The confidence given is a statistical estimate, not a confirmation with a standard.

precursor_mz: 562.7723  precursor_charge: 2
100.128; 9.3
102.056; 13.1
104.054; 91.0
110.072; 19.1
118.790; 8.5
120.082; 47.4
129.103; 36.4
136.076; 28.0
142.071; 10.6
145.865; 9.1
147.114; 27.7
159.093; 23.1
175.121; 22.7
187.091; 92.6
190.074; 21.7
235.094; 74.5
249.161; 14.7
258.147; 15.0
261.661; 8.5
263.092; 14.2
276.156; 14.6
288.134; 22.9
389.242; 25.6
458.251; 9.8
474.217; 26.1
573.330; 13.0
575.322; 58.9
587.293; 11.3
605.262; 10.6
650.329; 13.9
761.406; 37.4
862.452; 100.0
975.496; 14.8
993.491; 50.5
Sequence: MMTWWLEK [very strong, 99%]
Modified residues: none; Molecular formula: C53H77N11O12S2; Calculated monoisotopic mass: 1123.5195 Da; Precursor error: +9.4 ppm; Source protein: Glycoside hydrolase superfamily (DEACI_1039, A0A8S0XAT9)
Fragment matches: 102.056 immonium E | 104.054 immonium M | 129.103 y1-H2O | 147.114 y1 | 159.093 immonium W | 235.094 a2 | 258.147 y2-H2O | 263.092 b2 | 276.156 y2 | 288.134 internal TW | 389.242 y3 | 474.217 internal TWW | 575.322 y4 | 605.262 internal MTWW | 761.406 y5 | 862.452 y6 | 993.491 y7

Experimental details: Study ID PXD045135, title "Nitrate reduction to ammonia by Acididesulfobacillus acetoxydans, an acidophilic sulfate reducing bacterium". The sample is from Acididesulfobacillus acetoxydans. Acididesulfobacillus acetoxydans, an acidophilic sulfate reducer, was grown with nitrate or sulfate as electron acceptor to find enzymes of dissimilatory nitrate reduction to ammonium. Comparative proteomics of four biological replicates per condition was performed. Recorded for this sample: strain: DSM 29876; material: cells; medium: anoxic basal medium with glycerol and yeast extract; time: mid-exponential phase; treatment: nitrate as electron acceptor (20 mM nitrate). The digestion used trypsin. Run on Orbitrap Exploris 480, fragmented with HCD.